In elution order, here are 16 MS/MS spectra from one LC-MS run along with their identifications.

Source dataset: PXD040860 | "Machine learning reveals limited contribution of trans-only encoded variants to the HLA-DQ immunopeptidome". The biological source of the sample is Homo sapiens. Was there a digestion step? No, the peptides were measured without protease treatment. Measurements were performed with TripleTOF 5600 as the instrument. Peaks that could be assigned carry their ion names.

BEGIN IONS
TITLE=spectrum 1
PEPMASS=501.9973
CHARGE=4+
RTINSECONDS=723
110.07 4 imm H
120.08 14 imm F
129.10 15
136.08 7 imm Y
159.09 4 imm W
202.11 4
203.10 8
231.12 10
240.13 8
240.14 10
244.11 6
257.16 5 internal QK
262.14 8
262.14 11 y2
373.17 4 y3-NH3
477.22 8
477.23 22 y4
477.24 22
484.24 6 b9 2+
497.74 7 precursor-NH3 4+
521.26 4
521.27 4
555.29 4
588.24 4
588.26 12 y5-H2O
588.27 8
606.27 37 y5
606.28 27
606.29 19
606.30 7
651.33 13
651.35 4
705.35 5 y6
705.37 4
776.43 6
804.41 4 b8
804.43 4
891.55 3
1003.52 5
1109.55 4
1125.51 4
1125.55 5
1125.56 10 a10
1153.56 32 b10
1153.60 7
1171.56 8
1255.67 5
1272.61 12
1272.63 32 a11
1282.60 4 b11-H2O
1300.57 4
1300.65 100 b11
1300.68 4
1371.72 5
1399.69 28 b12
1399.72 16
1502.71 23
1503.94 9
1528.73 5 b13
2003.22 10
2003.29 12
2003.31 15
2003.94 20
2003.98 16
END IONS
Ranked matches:
1) GSGSKHLHYWFVESQKD, probability 0.90

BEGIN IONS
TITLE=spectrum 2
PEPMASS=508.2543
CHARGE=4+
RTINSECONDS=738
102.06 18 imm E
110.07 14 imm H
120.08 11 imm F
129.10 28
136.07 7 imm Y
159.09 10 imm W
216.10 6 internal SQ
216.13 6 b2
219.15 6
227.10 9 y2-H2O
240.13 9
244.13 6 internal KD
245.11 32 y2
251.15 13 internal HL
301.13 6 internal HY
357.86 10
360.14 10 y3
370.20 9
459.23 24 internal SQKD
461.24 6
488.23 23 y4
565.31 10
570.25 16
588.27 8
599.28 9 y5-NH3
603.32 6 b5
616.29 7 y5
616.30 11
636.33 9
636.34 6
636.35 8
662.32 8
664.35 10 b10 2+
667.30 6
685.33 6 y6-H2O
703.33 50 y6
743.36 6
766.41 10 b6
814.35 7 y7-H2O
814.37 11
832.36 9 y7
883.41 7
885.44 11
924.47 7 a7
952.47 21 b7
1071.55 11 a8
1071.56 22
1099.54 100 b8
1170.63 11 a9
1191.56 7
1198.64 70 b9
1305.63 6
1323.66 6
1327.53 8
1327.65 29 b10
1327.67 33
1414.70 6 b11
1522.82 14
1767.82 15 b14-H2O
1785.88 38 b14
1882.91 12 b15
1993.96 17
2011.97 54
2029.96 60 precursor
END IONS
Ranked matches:
1) SKHLHYWFVESQKDPE, probability 0.98

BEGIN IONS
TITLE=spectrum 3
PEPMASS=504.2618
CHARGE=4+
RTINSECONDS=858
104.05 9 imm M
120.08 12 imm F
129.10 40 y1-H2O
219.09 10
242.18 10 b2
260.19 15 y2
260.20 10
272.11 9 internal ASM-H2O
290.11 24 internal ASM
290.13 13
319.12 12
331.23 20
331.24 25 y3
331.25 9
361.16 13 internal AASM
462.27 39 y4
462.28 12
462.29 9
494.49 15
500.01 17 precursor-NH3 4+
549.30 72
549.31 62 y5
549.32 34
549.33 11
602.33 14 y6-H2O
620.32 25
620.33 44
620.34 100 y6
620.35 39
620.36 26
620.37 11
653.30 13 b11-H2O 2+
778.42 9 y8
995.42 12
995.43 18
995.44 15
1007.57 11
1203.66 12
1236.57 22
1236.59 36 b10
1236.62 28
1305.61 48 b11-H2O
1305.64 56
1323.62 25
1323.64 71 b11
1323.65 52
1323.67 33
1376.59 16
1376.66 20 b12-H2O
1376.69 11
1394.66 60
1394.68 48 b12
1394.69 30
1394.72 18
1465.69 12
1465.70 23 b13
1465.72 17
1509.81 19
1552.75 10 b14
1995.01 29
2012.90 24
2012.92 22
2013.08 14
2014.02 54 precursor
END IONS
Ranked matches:
1) LKENERFFGDSAASMAIK, probability 0.90

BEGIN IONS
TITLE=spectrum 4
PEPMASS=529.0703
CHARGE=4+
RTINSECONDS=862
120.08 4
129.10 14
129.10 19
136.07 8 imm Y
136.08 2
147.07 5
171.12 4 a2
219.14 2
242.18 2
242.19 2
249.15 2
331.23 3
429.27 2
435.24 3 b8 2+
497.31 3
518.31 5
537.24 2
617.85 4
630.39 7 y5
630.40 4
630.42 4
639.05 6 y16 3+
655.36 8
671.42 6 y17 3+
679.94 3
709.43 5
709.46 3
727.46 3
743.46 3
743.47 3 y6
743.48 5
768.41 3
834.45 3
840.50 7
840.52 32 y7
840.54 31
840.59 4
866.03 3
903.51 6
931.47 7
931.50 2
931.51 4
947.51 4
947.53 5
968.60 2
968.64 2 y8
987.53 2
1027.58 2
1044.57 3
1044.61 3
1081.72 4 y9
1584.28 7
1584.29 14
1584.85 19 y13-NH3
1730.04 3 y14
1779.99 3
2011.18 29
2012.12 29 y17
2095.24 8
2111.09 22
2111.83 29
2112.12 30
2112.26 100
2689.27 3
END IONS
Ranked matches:
1) TPGKKEDLYLKPIQRTIL, probability 0.99

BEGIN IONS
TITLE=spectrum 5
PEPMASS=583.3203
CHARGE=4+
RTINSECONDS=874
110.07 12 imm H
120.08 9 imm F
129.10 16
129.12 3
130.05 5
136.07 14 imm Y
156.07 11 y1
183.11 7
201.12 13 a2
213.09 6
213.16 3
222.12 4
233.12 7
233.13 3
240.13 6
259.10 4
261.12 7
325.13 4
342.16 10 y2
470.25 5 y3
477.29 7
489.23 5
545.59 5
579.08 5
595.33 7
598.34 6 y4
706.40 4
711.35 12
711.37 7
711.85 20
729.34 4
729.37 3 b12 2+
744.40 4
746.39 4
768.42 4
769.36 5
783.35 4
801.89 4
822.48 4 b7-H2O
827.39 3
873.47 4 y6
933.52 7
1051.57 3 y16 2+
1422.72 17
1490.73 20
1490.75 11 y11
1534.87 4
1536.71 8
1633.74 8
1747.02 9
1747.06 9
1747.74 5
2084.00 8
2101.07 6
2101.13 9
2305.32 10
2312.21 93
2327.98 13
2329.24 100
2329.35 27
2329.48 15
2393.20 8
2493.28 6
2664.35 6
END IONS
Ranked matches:
1) EVKQKVQPYLDEFQKKWH, probability 0.90

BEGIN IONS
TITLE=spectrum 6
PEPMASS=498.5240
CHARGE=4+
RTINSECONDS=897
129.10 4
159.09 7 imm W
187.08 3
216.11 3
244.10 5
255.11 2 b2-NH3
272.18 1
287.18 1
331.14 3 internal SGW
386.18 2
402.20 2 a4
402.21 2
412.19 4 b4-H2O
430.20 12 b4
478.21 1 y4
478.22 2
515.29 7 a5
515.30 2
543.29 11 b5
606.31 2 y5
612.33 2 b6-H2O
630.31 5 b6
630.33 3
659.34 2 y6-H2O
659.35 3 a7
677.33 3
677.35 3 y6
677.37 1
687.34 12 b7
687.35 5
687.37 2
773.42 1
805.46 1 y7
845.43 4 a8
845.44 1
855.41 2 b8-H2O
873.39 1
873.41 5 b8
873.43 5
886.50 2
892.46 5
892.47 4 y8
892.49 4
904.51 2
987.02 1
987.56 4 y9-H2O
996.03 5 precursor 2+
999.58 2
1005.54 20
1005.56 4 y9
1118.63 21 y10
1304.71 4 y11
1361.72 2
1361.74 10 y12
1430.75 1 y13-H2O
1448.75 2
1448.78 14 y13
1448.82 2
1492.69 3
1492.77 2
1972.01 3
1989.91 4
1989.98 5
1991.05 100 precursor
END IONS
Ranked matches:
1) DRGTLSGWILSKAKKDDT, probability 0.99

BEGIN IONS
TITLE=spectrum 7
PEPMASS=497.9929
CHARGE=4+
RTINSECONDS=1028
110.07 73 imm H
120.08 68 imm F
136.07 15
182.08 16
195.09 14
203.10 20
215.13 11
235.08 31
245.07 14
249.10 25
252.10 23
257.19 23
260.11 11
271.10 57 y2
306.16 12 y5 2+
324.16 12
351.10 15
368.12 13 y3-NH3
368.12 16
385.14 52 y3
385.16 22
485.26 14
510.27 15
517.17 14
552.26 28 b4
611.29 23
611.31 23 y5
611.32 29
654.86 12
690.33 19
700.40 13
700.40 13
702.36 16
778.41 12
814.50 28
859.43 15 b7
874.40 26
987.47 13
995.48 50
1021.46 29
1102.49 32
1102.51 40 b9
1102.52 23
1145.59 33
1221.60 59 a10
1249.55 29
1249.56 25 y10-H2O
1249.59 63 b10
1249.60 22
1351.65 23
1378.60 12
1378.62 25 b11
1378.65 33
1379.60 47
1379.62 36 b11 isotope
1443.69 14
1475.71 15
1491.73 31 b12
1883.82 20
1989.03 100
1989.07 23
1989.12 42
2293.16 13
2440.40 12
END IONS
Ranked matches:
1) VEHWIGHENFELINHD, probability 0.99

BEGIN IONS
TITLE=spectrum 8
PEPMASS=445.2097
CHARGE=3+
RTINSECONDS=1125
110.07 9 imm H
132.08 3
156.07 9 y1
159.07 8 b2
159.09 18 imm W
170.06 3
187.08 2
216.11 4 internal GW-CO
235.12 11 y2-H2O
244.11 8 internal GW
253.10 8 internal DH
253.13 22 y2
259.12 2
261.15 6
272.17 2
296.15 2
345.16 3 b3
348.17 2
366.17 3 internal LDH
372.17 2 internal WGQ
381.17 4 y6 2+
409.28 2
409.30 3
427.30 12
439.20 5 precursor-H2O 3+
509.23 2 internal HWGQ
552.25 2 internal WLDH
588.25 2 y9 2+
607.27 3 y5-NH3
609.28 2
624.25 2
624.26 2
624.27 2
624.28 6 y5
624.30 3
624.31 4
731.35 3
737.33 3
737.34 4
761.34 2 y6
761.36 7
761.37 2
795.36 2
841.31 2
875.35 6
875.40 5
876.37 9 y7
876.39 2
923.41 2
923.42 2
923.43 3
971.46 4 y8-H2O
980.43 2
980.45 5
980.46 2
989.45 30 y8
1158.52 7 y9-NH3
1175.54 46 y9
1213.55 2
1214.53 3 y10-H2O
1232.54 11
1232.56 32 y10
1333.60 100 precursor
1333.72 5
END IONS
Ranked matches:
1) TGWLDHWGQPH, probability 0.99

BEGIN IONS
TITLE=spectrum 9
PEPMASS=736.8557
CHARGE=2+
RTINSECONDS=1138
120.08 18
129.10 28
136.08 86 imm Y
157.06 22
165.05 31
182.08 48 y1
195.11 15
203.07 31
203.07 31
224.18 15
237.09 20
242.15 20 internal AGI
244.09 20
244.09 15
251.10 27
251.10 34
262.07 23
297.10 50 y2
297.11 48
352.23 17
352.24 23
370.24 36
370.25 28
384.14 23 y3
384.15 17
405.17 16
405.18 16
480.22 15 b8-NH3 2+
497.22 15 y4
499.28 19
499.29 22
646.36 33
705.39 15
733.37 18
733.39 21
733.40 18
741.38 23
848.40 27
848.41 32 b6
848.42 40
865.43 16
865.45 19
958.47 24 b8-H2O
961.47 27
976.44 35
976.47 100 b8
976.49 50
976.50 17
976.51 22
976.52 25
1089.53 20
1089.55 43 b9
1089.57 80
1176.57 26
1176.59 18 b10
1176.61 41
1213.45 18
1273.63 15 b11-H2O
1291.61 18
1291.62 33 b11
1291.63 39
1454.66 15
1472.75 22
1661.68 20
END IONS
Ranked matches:
1) WGYRREAGISDY, probability 0.90

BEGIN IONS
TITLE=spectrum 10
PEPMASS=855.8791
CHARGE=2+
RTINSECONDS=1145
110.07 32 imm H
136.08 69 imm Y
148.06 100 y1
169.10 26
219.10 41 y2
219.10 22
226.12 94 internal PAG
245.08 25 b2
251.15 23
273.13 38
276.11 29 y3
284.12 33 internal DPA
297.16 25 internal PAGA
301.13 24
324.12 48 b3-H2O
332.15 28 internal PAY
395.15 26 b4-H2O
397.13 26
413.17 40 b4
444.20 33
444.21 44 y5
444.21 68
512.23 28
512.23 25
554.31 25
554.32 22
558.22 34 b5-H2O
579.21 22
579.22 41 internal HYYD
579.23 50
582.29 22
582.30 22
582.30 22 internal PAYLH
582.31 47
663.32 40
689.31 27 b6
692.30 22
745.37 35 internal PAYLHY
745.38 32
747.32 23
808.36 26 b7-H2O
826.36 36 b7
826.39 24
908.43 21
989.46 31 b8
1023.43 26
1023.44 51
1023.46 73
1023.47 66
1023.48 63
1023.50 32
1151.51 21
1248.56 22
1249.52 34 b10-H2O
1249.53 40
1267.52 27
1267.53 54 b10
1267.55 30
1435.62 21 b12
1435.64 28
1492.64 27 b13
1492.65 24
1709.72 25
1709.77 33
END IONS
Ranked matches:
1) EDPAYLHYYDPAGAE, probability 0.99

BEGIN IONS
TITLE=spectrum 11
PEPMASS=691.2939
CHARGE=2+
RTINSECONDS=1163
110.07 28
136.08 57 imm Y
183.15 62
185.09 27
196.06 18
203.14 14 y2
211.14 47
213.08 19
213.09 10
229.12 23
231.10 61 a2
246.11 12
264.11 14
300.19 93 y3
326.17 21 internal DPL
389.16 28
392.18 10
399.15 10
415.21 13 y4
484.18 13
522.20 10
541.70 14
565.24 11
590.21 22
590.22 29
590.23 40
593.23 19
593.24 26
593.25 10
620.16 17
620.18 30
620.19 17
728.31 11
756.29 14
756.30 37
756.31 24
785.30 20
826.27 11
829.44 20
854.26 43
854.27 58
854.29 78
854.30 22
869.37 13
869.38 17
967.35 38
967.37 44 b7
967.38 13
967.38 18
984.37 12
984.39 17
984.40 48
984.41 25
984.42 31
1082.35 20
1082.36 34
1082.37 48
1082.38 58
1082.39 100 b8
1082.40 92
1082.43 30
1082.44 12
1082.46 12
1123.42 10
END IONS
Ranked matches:
1) EEYTWEEDPLA, probability 0.90

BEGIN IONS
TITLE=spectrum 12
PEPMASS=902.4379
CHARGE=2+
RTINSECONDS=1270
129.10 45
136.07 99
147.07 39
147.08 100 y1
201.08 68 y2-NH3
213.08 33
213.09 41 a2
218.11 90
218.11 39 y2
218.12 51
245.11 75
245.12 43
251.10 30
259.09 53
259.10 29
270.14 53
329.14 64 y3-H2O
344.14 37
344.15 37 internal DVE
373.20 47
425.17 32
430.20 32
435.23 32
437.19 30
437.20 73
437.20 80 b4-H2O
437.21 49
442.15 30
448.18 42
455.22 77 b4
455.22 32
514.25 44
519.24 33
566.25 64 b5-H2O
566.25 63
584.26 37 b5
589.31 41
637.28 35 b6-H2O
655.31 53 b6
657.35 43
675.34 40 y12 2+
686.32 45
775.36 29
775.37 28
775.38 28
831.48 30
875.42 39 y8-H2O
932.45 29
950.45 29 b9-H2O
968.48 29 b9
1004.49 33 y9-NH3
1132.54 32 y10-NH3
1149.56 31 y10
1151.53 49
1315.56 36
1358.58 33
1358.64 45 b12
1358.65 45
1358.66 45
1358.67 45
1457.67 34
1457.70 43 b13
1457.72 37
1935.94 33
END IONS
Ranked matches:
1) (-17.03)-QELTEAQKGFQDVEAQ, probability 0.99

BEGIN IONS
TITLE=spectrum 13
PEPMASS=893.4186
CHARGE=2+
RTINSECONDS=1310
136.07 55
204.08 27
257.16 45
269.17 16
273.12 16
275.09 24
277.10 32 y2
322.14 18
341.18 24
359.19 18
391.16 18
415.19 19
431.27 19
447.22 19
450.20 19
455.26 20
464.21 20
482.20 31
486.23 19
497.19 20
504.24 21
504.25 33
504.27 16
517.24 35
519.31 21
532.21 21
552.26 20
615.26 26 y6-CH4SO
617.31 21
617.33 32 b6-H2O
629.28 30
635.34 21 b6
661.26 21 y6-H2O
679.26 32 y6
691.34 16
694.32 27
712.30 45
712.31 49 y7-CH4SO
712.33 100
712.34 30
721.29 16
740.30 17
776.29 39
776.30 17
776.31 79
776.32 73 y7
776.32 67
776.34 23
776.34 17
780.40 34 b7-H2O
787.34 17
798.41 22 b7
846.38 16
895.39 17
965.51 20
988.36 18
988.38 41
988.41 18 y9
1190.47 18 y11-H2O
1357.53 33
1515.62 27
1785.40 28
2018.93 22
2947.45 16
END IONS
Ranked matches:
1) LYSITGYPDPPGTM(+15.99)EE, probability 0.85

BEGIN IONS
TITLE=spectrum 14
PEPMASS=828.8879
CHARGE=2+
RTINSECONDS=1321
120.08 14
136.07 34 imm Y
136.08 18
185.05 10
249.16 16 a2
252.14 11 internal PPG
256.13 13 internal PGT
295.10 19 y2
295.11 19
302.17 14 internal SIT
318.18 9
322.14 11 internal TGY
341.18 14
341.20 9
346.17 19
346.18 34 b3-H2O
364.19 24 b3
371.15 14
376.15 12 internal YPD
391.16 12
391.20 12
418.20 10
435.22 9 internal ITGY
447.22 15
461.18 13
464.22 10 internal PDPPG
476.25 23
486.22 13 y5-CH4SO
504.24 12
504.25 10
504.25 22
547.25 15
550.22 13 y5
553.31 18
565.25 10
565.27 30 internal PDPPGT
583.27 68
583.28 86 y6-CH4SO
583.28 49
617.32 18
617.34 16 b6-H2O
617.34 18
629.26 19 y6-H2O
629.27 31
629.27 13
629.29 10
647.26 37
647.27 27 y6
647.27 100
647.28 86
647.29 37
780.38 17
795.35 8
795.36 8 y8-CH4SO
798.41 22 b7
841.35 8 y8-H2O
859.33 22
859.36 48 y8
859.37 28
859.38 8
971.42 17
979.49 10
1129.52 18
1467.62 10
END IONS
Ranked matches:
1) LYSITGYPDPPGTM(+15.99)E, probability 0.90

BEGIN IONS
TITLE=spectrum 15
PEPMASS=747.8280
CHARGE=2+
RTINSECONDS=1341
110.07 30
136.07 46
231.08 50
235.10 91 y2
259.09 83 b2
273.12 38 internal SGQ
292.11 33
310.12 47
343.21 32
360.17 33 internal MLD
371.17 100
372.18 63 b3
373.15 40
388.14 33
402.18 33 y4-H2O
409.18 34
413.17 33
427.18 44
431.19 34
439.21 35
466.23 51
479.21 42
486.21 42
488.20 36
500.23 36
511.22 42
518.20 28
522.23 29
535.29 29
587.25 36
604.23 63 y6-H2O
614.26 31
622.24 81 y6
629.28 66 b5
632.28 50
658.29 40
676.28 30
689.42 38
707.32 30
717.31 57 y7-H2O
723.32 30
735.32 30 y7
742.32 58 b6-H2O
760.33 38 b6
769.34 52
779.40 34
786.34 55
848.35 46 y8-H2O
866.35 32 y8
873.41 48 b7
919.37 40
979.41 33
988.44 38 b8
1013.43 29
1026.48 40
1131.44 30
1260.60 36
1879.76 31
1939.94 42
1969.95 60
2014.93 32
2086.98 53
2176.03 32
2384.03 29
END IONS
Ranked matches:
1) EELEQMLDSGQSE, probability 0.99

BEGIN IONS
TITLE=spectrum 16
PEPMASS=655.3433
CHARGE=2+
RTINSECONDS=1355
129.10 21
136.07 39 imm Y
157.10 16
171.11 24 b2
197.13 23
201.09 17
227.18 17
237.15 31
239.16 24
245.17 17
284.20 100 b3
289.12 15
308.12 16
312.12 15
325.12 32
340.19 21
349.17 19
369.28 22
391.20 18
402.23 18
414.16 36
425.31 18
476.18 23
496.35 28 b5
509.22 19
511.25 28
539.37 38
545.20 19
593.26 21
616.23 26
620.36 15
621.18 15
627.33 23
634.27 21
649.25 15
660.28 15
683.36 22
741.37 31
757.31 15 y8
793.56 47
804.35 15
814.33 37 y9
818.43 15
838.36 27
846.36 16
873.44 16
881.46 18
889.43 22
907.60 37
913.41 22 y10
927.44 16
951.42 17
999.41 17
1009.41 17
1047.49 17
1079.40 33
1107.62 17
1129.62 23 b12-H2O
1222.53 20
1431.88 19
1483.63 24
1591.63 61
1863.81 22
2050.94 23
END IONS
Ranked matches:
1) AVLLVGYGTDSASG, probability 0.90